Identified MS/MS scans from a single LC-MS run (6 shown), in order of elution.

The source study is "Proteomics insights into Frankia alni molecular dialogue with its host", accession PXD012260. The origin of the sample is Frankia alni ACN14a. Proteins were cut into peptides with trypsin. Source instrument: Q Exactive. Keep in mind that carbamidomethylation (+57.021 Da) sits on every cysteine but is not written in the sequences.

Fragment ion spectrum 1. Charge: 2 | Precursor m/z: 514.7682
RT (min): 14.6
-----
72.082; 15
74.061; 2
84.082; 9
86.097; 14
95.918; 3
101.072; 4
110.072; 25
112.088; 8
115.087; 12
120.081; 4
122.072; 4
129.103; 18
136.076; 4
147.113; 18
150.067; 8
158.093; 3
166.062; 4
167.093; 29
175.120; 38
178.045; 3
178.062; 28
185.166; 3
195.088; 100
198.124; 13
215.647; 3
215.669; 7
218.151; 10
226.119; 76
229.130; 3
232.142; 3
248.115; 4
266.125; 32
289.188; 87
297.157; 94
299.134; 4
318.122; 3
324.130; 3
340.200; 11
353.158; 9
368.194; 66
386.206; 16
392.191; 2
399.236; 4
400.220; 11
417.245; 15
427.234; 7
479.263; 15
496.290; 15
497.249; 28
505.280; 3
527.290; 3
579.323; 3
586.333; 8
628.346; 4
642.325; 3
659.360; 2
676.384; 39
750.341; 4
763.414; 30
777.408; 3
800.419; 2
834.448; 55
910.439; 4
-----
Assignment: GHASPGIYAR
Estimated confidence: confident, 99%
Other possibilities: none close
Share of listed intensity explained: 38% | Source protein: Pyruvate dehydrogenase E1 component (aceE, Q0RFQ0) | Protein's organism: Frankia alni
Interpreted peaks: 195.088: b2 | 834.448: y8 | 676.384: y6 | 175.120: y1 | 266.125: b3 | 763.414: y7 | 167.093: a2 | 110.072: immonium H | 86.097: immonium L/I | 353.158: b4 | 112.088: immonium R-NH3 | 248.115: b3-H2O | 136.076: immonium Y | 579.323: y5 | 158.093: y1-NH3 | 229.130: y2-NH3 | 505.280: y4-NH3 | 392.191: b8^2+ | 659.360: y6-NH3

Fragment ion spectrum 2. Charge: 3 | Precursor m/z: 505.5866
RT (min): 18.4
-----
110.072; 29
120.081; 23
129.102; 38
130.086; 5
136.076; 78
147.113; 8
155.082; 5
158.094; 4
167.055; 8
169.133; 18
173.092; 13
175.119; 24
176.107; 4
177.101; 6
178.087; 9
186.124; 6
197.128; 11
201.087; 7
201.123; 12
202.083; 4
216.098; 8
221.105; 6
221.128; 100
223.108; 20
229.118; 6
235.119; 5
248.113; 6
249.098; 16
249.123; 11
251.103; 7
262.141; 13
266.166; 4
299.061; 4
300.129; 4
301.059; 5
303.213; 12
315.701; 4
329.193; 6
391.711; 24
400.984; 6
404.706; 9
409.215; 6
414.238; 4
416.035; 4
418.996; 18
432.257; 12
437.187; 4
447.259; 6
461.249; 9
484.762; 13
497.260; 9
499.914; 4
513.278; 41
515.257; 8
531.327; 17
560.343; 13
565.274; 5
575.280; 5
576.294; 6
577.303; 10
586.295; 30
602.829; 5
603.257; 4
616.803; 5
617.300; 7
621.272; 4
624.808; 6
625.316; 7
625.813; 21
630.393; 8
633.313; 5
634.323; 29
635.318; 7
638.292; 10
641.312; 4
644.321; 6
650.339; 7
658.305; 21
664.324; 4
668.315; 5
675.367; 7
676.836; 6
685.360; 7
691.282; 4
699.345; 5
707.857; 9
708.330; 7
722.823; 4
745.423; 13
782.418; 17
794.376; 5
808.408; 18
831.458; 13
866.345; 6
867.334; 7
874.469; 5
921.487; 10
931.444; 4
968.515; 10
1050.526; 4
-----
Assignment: QHVGESMDVVEKR at M+1
Estimated confidence: confident, 99%
Other possibilities: none close
Share of listed intensity explained: 16% | Source protein: HTH gntR-type domain-containing protein (FRAAL6405, Q0RC02) | Protein's organism: Frankia alni
Interpreted peaks: 110.072: immonium H | 175.119: y1 | 531.327: y4 | 249.098: b2-NH3 | 745.423: y6 | 303.213: y2 | 432.257: y3 | 638.292: b6 | 630.393: y5 | 867.334: b8-NH3 | 248.113: b2-H2O | 866.345: b8-H2O | 624.808: y11^2+ | 575.280: y10^2+ | 158.094: y1-NH3 | 621.272: b6-NH3 | 266.166: y4^2+ | 315.701: y5^2+

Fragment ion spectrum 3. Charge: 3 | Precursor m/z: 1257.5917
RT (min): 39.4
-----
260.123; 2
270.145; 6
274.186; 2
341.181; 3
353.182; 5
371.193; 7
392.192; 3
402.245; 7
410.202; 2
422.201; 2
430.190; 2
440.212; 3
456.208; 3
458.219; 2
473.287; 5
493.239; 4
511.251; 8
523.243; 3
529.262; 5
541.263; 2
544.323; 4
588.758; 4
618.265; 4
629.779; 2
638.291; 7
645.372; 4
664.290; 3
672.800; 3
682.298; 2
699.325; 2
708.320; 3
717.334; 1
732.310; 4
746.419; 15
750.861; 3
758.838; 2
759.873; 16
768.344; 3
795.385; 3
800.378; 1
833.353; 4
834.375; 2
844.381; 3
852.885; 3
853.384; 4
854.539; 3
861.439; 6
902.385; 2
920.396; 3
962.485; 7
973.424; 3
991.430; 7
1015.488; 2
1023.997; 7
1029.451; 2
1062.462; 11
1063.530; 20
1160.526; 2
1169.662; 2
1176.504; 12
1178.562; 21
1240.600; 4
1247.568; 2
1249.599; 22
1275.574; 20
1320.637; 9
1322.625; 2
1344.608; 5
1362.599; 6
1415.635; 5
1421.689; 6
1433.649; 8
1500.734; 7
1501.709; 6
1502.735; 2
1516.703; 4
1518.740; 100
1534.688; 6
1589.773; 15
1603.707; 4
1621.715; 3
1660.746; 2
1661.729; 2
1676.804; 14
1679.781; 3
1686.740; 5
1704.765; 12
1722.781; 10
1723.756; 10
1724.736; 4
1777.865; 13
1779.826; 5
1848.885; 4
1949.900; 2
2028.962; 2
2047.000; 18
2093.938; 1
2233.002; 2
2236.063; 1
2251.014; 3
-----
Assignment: FFDHANTSAANVSATSTPTATSAPTAADTTDTTAAGAVR at M+2
Estimated confidence: confident, 99%
Other possibilities: none close
Share of listed intensity explained: 83% | Source protein: Membrane protease subunit, stomatin/prohibitin homolog (FRAAL4044, Q0RII2) | Protein's organism: Frankia alni
Interpreted peaks: 1518.740: y16 | 1249.599: y13 | 1178.562: y12 | 1275.574: b12 | 1063.530: y11 | 2047.000: y22 | 759.873: y16^2+ | 1589.773: y17 | 746.419: y8 | 1676.804: y18 | 1777.865: y19 | 1176.504: b11 | 1704.765: b17-H2O | 1062.462: b10 | 1722.781: b17 | 1320.637: y14 | 1433.649: b14 | 1500.734: y16-H2O | 402.245: y4 | 371.193: TPTA internal | 991.430: b9 | 962.485: y10 | 638.291: b12^2+ | 1023.997: y22^2+ | 1421.689: y15 | 861.439: y9 | 1534.688: b15 | 1362.599: b13 | 270.145: PTA internal | 1501.709: y16-NH3 | 473.287: y5 | 1415.635: b14-H2O | 529.262: PTATSA internal | 1344.608: b13-H2O | 1516.703: b15-H2O | 544.323: y6 | 645.372: y7 | 618.265: b5 | 1848.885: y20 | 732.310: b6 | 588.758: b11^2+ | 833.353: b7 | 853.384: b17-NH3^2+ | 1603.707: b16-H2O | 920.396: b8 | 973.424: b9-H2O | 672.800: b13-H2O^2+ | 456.208: PTAAD internal | 1621.715: b16 | 2251.014: b23 | 708.320: b14-H2O^2+ | 795.385: y17^2+ | 852.885: b17-H2O^2+ | 341.181: APTA internal | 750.861: y16-H2O^2+ | 2028.962: y22-H2O | 1015.488: y22-NH3^2+ | 274.186: y2 | 260.123: TSA internal | 2233.002: b23-H2O | 902.385: b8-H2O | 629.779: b12-NH3^2+ | 758.838: b15-H2O^2+ | 717.334: b14^2+

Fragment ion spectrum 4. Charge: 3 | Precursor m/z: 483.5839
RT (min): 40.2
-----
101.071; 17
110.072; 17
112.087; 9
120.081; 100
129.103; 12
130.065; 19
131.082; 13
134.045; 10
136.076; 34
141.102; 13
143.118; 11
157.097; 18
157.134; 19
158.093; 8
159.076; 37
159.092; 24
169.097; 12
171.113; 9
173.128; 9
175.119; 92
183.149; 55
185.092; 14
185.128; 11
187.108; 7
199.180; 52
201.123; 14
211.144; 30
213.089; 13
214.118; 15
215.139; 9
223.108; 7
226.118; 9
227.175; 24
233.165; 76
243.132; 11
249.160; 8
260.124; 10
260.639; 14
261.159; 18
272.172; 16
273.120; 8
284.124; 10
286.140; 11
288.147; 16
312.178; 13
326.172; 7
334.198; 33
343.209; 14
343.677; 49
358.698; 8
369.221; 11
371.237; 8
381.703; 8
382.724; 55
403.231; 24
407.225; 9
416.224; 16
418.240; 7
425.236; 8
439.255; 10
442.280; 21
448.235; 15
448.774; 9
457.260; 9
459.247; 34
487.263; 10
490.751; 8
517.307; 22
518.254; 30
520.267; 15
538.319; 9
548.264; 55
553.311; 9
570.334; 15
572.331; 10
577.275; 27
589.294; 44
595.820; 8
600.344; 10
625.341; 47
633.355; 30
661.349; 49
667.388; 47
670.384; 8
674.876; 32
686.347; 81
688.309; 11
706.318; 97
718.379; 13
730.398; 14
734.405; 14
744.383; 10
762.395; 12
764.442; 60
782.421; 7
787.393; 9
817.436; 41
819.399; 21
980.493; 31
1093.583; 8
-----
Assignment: RMPYLTPADIDR at M+1
Estimated confidence: confident, 99%
Other possibilities: none close
Share of listed intensity explained: 27% | Source protein: Uncharacterized protein (FRAAL1240, Q0RRB9) | Protein's organism: Frankia alni
Interpreted peaks: 175.119: y1 | 686.347: y6 | 548.264: b4 | 661.349: b5 | 343.677: y6^2+ | 589.294: y5 | 136.076: immonium Y | 633.355: a5 | 518.254: y4 | 403.231: y3 | 288.147: b2 | 520.267: a4 | 734.405: a6 | 762.395: b6 | 744.383: b6-H2O | 284.124: PAD internal | 787.393: y7 | 112.087: immonium R-NH3 | 273.120: y2-NH3 | 381.703: b6^2+ | 158.093: y1-NH3

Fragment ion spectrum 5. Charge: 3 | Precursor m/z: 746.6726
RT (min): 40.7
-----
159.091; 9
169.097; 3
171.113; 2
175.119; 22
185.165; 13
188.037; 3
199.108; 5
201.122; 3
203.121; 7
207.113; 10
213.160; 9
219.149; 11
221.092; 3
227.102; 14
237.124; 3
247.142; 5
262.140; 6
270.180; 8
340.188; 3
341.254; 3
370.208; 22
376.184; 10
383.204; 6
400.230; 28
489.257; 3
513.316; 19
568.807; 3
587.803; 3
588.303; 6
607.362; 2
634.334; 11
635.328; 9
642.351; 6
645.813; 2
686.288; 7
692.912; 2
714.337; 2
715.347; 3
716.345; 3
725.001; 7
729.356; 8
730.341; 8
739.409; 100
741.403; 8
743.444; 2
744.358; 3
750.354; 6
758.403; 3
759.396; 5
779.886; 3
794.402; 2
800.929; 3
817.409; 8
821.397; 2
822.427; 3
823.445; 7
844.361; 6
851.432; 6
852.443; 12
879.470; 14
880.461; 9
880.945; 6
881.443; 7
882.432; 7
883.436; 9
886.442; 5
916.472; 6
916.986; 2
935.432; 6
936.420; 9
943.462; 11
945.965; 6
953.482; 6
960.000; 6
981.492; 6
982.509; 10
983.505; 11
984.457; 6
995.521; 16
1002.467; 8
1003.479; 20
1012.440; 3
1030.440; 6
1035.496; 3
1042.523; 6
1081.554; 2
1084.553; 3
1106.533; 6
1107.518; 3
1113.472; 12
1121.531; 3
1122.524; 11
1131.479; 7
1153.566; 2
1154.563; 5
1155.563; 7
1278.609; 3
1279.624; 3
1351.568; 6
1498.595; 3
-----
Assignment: AYGGEHAGTWTYGM[Oxidation]PELPGAR at M+1
Estimated confidence: confident, 99%
Other possibilities: none close
Share of listed intensity explained: 42% | Source protein: N-acetyl-gamma-glutamyl-phosphate reductase (argC, Q0RFA6) | Protein's organism: Frankia alni
Interpreted peaks: 739.409: y7 | 400.230: y4 | 175.119: y1 | 370.208: y7^2+ | 513.316: y5 | 879.470: y9-CH4SO | 1113.472: b11-H2O | 943.462: y9 | 207.113: a2 | 936.420: y17-NH3^2+ | 159.091: immonium W | 1131.479: b11 | 686.288: b7 | 1351.568: b13 | 844.361: b9 | 1106.533: y10 | 383.204: y4-NH3 | 642.351: y6 | 1030.440: b10 | 886.442: y8 | 340.188: PEL internal | 1498.595: b14 | 1012.440: b10-H2O

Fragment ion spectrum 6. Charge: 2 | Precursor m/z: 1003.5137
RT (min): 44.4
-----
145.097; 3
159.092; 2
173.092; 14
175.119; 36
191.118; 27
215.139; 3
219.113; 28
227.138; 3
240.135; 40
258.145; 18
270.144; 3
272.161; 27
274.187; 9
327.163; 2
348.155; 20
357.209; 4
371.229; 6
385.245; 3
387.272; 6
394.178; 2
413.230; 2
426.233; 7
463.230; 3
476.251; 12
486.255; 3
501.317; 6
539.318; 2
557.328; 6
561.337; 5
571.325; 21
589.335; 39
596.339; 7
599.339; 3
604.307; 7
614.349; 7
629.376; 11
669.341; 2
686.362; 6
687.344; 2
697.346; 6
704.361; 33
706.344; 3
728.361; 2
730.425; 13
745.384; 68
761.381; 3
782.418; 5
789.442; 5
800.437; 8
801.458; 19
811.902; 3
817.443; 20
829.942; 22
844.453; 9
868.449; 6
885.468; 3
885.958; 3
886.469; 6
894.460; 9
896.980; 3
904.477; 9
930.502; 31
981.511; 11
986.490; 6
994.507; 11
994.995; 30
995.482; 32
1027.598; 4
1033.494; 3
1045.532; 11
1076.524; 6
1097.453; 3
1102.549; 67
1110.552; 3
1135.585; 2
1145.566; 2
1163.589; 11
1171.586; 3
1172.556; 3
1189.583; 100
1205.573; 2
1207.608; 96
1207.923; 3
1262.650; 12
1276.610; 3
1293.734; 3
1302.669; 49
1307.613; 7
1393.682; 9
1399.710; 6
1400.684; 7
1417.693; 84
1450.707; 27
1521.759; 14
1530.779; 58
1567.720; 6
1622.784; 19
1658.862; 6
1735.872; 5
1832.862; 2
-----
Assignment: AFEKLDLSGDEATGANIVR
Estimated confidence: confident, 99%
Other possibilities: none close
Share of listed intensity explained: 64%
Interpreted peaks: 1189.583: y12 | 1417.693: y14 | 1102.549: y11 | 1530.779: y15 | 1302.669: y13 | 240.135: EK-H2O internal | 589.335: b5 | 175.119: y1 | 704.361: b6 | 930.502: y9 | 994.995: parent-NH3^2+ | 219.113: b2 | 191.118: a2 | 829.942: y16^2+ | 571.325: b5-H2O | 348.155: b3 | 817.443: b7 | 801.458: y8 | 258.145: EK internal | 173.092: AT internal | 730.425: y7 | 476.251: b4 | 994.507: parent-H2O^2+ | 629.376: y6 | 1045.532: y10 | 904.477: b8 | 274.187: y2 | 894.460: y17^2+ | 1400.684: y14-NH3 | 371.229: EKL internal | 501.317: y4 | 1076.524: b10 | 886.469: b8-H2O | 387.272: y3 | 1658.862: y16 | 561.337: a5 | 1171.586: y12-H2O | 486.255: EKLD internal | 1172.556: y12-NH3 | 885.468: y17-H2O^2+ | 145.097: AT-CO internal | 885.958: y17-NH3^2+ | 1276.610: b12 | 687.344: b6-NH3 | 1205.573: b11